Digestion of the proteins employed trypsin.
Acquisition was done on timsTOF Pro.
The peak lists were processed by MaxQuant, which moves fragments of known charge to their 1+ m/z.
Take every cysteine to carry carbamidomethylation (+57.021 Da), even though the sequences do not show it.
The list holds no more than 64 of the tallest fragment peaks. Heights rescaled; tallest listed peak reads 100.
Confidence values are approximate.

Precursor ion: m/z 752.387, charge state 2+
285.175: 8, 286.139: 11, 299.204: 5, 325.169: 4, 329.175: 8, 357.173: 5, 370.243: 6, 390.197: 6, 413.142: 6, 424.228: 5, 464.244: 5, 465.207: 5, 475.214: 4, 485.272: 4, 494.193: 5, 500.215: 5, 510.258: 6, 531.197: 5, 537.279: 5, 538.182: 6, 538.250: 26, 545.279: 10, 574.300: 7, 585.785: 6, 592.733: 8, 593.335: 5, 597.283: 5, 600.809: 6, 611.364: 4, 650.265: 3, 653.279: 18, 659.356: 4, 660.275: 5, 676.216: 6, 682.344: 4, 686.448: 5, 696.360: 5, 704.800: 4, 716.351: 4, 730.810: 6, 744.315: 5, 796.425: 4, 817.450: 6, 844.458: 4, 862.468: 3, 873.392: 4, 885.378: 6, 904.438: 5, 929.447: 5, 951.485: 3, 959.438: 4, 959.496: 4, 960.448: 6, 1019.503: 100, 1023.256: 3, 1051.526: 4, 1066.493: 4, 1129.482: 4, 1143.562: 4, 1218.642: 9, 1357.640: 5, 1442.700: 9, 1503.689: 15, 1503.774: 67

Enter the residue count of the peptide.
14 amino acid residues.

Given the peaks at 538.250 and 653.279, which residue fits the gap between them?
The gap comes to 115.029. The residue that fits is aspartate (D), residue mass 115.027.

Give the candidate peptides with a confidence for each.
AN[Deamidated]VAKPGLVDDFEK
How sure: firm, 98%

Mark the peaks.
286.139 → b3
357.173 → b4
485.272 → b5
510.258 → y9++
538.250 → y4
574.300 → y10++
597.283 → int. PGLVDD
600.809 → y11-H2O++
653.279 → y5
659.356 → y12++
904.438 → y8-H2O
1019.503 → y9
1218.642 → y11
1357.640 → b13
1503.774 → prec

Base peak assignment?
The peak at m/z 1019.503 is y9: the last 9 residues (PGLVDDFEK), charge 1+.

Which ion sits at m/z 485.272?
The signal at m/z 485.272 is annotated b5: the first 5 residues (ANVAK), charge 1+.

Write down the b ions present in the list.
b3, b4, b5 and b13.

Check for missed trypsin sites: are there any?
No site was missed.